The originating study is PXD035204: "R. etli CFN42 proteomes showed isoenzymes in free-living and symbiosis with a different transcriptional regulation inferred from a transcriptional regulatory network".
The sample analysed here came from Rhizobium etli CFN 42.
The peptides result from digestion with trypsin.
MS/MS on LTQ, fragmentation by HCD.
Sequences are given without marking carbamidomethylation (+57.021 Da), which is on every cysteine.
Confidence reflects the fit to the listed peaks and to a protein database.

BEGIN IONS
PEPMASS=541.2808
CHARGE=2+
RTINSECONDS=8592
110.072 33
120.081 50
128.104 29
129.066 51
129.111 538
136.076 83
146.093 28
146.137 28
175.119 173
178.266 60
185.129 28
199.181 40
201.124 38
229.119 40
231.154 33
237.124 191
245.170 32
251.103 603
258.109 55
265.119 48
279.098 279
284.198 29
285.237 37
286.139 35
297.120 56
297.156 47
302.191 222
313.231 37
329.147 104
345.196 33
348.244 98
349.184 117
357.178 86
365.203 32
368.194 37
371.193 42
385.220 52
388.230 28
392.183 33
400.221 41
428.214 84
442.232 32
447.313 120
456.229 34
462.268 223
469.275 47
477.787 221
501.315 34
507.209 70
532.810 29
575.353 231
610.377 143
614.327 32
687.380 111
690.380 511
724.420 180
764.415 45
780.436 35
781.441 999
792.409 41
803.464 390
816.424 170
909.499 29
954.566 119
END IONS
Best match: DYLDILSSR [0.99]
Modified residues: none; Chemical formula: C47H76N12O17; Theoretical neutral mass: 1080.5451 Da; Explained intensity: 36%; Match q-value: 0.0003; Protein match: DNA gyrase subunit A (gyrA, Q2K8E2); Neutral mass: 1080.547 Da
Labelled peaks:
251.103,a2
690.380,y6
803.464,y7
279.098,b2
575.353,y5
462.268,y4
175.119,y1
349.184,y3
136.076,imm Y
507.209,b4
392.183,b3